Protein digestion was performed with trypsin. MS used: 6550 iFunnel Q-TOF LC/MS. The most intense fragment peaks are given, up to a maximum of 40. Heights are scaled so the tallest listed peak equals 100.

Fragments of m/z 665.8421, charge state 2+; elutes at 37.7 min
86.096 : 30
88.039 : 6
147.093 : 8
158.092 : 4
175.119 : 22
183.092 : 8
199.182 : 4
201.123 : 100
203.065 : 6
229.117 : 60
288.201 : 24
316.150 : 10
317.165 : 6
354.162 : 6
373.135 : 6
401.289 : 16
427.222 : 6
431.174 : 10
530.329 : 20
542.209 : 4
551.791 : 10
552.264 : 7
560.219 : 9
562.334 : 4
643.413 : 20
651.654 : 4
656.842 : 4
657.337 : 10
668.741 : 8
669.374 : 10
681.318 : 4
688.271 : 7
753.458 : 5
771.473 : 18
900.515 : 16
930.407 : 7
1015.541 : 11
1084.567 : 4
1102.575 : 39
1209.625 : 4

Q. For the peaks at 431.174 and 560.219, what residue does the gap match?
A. Delta = 129.045; match: glutamate (E) (residue mass 129.043).

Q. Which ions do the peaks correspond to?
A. 201.12 -> a2; 229.12 -> b2; 1102.58 -> y9; 86.10 -> immonium L/I; 288.20 -> y2; 175.12 -> y1; 643.41 -> y5; 530.33 -> y4; 771.47 -> y6; 900.52 -> y7; 401.29 -> y3; 1015.54 -> y8; 316.15 -> b3; 551.79 -> y9^2; 431.17 -> b4; 657.34 -> precursor-NH3^2; 560.22 -> b5; 688.27 -> b6; 930.41 -> b8; 88.04 -> a1; 373.14 -> int(DEQ); 203.07 -> int(SD); 753.46 -> y6-H2O; 158.09 -> y1-NH3; 1084.57 -> y9-H2O; 656.84 -> precursor-H2O^2; 542.21 -> b5-H2O

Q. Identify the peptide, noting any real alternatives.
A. DLSDEQIEILR (confidence 99%)

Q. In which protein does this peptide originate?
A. Small ribosomal subunit protein uS13 (rpsM, A0ABR6VE50), residues 47 to 57.

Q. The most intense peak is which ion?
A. Peak m/z 201.123 -> a2: the first 2 residues (DL), charge 1+, minus CO.